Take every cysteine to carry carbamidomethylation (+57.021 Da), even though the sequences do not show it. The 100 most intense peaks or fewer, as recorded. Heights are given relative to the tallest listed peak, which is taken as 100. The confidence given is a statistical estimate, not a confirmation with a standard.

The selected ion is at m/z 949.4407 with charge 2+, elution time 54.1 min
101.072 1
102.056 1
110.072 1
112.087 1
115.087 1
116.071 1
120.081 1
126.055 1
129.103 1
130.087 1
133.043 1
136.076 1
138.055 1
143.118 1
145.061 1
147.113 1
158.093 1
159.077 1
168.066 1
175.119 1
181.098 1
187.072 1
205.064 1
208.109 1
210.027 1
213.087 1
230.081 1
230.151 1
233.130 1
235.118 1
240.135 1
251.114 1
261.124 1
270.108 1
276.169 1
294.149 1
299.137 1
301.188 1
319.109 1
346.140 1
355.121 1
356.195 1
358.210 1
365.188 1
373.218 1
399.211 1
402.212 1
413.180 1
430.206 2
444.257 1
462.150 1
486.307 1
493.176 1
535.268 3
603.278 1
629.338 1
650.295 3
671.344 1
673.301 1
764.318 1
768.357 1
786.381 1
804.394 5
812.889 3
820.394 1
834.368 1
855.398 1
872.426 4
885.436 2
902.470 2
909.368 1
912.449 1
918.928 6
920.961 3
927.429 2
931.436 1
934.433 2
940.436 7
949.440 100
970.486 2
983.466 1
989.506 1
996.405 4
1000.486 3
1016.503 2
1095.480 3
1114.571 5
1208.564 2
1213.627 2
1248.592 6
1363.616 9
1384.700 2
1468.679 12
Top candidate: SGERPYLVSGSDDCTVR
Probability correct: 99%
Molecular formula: C77H124N24O30S
Share of listed intensity explained: 77%
Backbone bonds with an ion: 10 of 16
Species: Toxoplasma gondii
Observed mass: 1896.867 Da
Residues whose order the peaks leave open: S1-G2, P5-Y6, G10-D12, C14-V16
Peak identities: 949.440 -> precursor^2 | 1468.679 -> y13 | 1363.616 -> b13 | 940.436 -> precursor-18^2 | 1248.592 -> b12 | 996.405 -> y9 | 535.268 -> y4 | 650.295 -> y5 | 1095.480 -> y10 | 812.889 -> y14^2 | 902.470 -> b8 | 1208.564 -> y11 | 430.206 -> b4 | 909.368 -> y8 | 786.381 -> b7-17 | 989.506 -> b9 | 673.301 -> b6-17 | 175.119 -> y1 | 402.212 -> a4 | 413.180 -> b4-17 | 136.076 -> Y immonium | 358.210 -> y3-17 | 261.124 -> internal PY | 233.130 -> internal PY-28 | 158.093 -> y1-17 | 159.077 -> internal GE-28 | 187.072 -> internal GE | 133.043 -> C(cam) immonium | 102.056 -> E immonium | 145.061 -> b2 | 112.087 -> R-17 immonium

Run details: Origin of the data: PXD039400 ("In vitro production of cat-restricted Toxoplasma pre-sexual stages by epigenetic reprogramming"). Species listed for the study: Homo sapiens and Toxoplasma gondii RH. Experimental condition: strain: RH AP2XII-1 mAID / AP2XI-2 mAID; material: infected human foreskin fibroblast cells; genotype: AP2XII-1 and AP2XI-2 conditional double knockdown (auxin-inducible degron); treatment: indole-3-acetic acid (AP2 depletion); time: 48 h; medium: DMEM with 10% fetal bovine serum. Digested with trypsin. What were the spectra measured on? Q Exactive HF.